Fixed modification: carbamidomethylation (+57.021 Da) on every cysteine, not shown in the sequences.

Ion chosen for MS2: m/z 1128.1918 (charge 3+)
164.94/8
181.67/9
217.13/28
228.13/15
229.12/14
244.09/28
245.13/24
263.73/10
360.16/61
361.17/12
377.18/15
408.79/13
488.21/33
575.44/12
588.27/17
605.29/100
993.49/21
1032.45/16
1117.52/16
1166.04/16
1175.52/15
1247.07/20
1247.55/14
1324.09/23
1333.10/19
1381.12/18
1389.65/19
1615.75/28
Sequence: GVSLTNHHFYDESKPFTCLDGSATIPFDQV
How sure: low
Observed mass: 3381.554 Da
Matched peaks: 605.29: y5, 993.49: b9, 1615.75: b14, 1117.52: b19^2, 1247.07: b22^2, 1333.10: b24^2, 1389.65: b25^2, 228.13: y2-H2O, 229.12: y2-NH3, 588.27: y5-NH3, 1166.04: b20-H2O^2, 1324.09: b24-H2O^2, 217.13: internal-PF-CO, 244.09: internal-DQ, 245.13: internal-PF, 360.16: internal-PFD, 488.21: internal-PFDQ

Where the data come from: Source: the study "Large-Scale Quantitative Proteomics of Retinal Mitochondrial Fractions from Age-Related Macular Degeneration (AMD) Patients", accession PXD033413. Source organism: Homo sapiens. Experimental condition: material: retinal pigment epithelium, organelle-enriched fraction; clinical group: no AMD (Minnesota Grading System stage 1). The digestion used trypsin. The mass spectrometer was Orbitrap Fusion Lumos.